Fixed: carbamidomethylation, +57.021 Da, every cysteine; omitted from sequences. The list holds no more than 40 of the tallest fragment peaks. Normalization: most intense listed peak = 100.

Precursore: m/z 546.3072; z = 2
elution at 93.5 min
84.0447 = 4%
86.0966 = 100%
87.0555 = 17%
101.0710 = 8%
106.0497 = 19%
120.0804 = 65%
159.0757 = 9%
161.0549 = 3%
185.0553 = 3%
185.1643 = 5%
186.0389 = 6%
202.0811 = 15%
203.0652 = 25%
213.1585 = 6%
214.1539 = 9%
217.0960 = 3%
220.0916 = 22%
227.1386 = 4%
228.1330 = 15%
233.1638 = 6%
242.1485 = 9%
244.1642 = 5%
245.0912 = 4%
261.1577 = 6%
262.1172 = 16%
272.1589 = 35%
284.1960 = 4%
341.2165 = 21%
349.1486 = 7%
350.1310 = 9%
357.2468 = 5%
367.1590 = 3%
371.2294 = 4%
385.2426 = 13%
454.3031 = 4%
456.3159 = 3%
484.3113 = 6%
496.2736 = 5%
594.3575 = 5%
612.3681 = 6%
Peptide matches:
1. TGILVQIFNS (confidence 0.99)
Mods: none | Monoisotopic mass: 1090.6023 Da | Bonds covered: 8 of 9 | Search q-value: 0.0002 | Protein: HTH luxR-type domain-containing protein (NITMOv2_3419, A0A0K2GFT1) | Protein positions: 193-202 | Measured neutral mass: 1090.600 Da
Ion assignments:
84.04  imm. Q-NH3
86.10  imm. L/I
87.06  imm. N
101.07  imm. Q
106.05  y1
120.08  imm. F
159.08  b2
185.16  internal LV-CO
202.08  y2-H2O
203.07  y2-NH3
213.16  internal LV
214.15  internal QI-CO
220.09  y2
228.13  internal VQ
233.16  internal IF-CO
242.15  internal QI
244.16  a3
261.16  internal IF
262.12  internal FN
272.16  b3
284.20  internal GIL
341.22  internal LVQ
349.15  y3-H2O
350.13  y3-NH3
357.25  a4
367.16  y3
385.24  b4
454.30  internal ILVQ
456.32  a5
484.31  b5
594.36  b6-H2O
612.37  b6

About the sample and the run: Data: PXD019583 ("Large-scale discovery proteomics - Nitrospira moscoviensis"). Species sampled: Nitrospira moscoviensis. Conditions of this sample: run type: fraction series; strain: M-1; genome: NZ_CP011801.1; material: cells; medium: NOB mineral salts medium with nitrite; setting: membrane bioreactor, steady state; extract: soluble protein fraction, high pH reversed-phase fractionated; fraction: high pH fraction 7. Protease for the digest: trypsin. The instrument was Q Exactive.